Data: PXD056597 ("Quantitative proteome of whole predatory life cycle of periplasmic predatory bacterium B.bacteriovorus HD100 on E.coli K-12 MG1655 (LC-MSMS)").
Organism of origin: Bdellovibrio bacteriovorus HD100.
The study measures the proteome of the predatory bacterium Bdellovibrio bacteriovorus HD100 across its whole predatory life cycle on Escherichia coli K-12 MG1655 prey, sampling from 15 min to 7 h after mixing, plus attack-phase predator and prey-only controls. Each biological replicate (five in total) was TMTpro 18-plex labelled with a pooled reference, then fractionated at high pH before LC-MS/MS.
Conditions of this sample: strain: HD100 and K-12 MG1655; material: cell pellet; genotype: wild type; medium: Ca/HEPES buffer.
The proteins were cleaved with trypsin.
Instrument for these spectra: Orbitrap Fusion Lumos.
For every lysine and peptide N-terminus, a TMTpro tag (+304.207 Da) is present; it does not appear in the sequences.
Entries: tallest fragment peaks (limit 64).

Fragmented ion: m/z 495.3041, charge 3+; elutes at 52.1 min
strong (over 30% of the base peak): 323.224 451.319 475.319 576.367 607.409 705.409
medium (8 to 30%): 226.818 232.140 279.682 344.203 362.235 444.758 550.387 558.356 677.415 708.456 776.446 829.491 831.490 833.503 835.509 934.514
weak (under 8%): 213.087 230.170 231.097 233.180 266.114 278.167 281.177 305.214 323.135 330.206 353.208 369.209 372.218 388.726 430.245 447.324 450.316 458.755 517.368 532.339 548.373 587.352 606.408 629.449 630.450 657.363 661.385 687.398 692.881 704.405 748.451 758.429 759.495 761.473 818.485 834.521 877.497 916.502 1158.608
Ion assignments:
451.319 → y1
550.387 → y2
607.409 → y3
708.456 → y4
362.235 → b1
475.319 → b2
576.367 → b3
705.409 → b4
776.446 → b5
877.497 → b6
934.514 → b7
558.356 → b3-H2O
687.398 → b4-H2O
758.429 → b5-H2O
916.502 → b7-H2O
447.324 → a2
548.373 → a3
677.415 → a4
748.451 → a5
213.087 → TE-H2O internal
231.097 → TE internal
305.214 → whole tag
ID: GITEATGVK
Confidence in the match: firm, 99%
Mods: only the fixed ones | Chemical formula: C53[13C]14H116N12[15N]4O20 | Backbone bonds with an ion: 8 of 8 | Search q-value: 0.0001 | Neutral mass: 1482.890 Da | Stretches of unproven order: none